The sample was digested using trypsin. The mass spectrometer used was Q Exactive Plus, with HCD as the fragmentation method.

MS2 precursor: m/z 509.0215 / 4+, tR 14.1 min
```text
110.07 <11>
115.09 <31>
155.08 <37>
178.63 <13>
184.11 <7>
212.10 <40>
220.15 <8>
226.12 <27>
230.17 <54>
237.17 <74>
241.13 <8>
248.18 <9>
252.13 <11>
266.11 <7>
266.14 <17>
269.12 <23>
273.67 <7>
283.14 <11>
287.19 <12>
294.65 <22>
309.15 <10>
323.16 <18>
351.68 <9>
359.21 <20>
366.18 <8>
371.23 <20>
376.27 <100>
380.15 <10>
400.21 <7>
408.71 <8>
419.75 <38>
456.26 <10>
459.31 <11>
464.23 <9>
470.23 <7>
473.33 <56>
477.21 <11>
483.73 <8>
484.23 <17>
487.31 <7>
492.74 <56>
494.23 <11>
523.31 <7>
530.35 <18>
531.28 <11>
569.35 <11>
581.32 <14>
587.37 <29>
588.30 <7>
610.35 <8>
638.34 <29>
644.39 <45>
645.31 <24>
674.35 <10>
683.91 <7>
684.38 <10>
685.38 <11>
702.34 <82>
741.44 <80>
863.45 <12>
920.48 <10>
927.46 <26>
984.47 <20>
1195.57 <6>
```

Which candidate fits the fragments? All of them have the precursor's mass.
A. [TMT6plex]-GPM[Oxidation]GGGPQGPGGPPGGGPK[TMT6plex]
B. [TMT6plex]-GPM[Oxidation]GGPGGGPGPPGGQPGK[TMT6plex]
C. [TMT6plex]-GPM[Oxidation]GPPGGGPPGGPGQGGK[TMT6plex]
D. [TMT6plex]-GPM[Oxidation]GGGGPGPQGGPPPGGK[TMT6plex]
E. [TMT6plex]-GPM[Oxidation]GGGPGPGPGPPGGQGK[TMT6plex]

(A)
Series b and y, matched ions: 16 for A, 6 for B, 4 for C, 9 for D and 6 for E.

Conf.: 0.99
Marked peaks: 376.27 = y(1), 473.33 = y(2), 237.17 = y(2) 2+, 530.35 = y(3), 587.37 = y(4), 644.39 = y(5), 741.44 = y(6), 371.23 = y(6) 2+, 419.75 = y(7) 2+, 287.19 = b(1), 531.28 = b(3), 588.30 = b(4), 702.34 = b(6), 927.46 = b(8), 984.47 = b(9), 1195.57 = b(12), 581.32 = b(5)-CH4SO, 638.34 = b(6)-CH4SO, 863.45 = b(8)-CH4SO, 920.48 = b(9)-CH4SO, 674.35 = a(6), 155.08 = internal-GP, 212.10 = internal-GGP, 226.12 = internal-PQ, 252.13 = internal-GPP, 269.12 = internal-GGGP, 283.14 = internal-GPQ, 309.15 = internal-PGGP, 366.18 = internal-PPGGG, 494.23 = internal-PQGPGG, 230.17 = tag ion